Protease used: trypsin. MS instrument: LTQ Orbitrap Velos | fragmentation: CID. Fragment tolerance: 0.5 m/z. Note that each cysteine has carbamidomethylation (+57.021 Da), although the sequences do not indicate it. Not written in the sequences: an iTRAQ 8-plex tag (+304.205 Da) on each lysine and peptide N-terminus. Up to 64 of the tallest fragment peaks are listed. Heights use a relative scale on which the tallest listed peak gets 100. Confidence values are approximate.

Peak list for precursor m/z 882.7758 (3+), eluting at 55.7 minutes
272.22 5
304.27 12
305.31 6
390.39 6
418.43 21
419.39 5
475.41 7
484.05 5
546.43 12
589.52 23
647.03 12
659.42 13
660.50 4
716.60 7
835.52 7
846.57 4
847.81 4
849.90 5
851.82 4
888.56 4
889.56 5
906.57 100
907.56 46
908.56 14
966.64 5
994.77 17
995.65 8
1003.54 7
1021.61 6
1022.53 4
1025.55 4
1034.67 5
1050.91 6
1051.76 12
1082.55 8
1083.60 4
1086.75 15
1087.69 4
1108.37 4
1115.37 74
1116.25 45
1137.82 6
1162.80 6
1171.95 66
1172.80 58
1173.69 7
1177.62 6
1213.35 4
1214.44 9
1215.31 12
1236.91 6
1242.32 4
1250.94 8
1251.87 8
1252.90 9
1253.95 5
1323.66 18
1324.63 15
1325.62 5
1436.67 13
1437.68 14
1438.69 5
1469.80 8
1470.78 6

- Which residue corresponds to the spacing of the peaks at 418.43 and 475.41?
  The spacing comes out at 56.98. That corresponds to glycine (G), residue mass 57.02.

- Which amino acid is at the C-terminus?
  Arginine (R).

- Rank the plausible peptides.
  1. IGALGFSGAFEDRDPTQFEER [99%]

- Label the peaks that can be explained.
  906.57 is y7; 1115.37 is y20^2; 1171.95 is b19^2; 907.56 is y7 iso1; 589.52 is y9^2 or y15-H2O^3; 418.43 is b1; 994.77 is y17^2; 1086.75 is y19^2; 659.42 is b4; 546.43 is b3; 647.03 is y10^2; 304.27 is y2; 1469.80 is b12; 475.41 is b2; 716.60 is b5; 1003.54 is y8-H2O; 1470.78 is b12 iso1; 1236.91 is b20^2; 1177.62 is y9; 1021.61 is y8; 390.39 is a1; 889.56 is y7-NH3; 419.39 is b1 iso1; 660.50 is b4 iso1; 888.56 is y7-H2O; 1022.53 is y8 iso1

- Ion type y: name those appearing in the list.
  y2, y7, y8, y9, y10, y17, y19 and y20.

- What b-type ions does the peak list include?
  b1, b2, b3, b4, b5, b12, b19 and b20.

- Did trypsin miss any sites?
  Missed cleavage count: 1; located after R13.

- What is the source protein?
  Tyrosine-protein kinase JAK2 (Jak2, Q62689, Rattus norvegicus), residues 827 to 847.